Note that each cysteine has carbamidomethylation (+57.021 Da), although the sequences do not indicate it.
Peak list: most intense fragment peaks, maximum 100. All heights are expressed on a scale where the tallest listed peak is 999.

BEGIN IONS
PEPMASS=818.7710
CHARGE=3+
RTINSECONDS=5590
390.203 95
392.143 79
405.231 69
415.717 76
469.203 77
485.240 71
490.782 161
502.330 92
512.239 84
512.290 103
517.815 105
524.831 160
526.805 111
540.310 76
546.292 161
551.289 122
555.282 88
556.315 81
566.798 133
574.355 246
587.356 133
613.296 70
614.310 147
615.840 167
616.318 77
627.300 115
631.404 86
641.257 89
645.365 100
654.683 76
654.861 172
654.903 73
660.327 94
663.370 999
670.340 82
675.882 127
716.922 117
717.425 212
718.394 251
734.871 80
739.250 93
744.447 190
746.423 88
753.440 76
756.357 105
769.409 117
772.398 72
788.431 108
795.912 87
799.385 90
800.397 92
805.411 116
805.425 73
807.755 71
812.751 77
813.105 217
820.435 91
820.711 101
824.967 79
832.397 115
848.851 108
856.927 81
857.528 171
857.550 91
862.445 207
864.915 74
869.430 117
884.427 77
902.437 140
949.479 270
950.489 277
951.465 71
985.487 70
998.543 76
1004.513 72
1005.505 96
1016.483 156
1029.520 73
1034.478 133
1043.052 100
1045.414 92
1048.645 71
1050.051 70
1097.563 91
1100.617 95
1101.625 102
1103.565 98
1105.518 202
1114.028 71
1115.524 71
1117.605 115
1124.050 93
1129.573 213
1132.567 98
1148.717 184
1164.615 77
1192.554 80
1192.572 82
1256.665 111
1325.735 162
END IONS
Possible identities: {"FIELHFDNLPQNELEIIIEK": "firm"}
Modifications: none
Elemental formula: C114H176N26O34
Mass error: +2.8 ppm
Measured neutral mass: 2453.291 Da
Assigned peaks: 502.330 y4; 744.447 y6; 857.528 y7; 1100.617 y9; 1325.735 y11; 663.370 y11^2; 1097.563 y18^2; 390.203 b3; 902.437 b7; 1016.483 b8; 1129.573 b9; 734.871 b12^2; 799.385 b13^2; 654.861 y11-NH3^2; 769.409 b6-H2O; 884.427 b7-H2O; 812.751 precursor-H2O^3; 813.105 precursor-NH3^3; 469.203 int PQNE; 1101.625 y9 M+1
Further peaks fit a co-eluting peptide: IKLPLESPVAVIGDASGSMEVAIR (3+), giving 718.394 y6; 805.425 y7; 862.445 y8; 949.479 y9; 1048.645 b10

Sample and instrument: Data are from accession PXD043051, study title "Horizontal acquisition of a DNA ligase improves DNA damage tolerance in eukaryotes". Origin (species): Adineta vaga. Conditions of this sample: material: whole animal soluble protein extract. Digestion of the proteins employed trypsin. Source instrument: timsTOF Pro.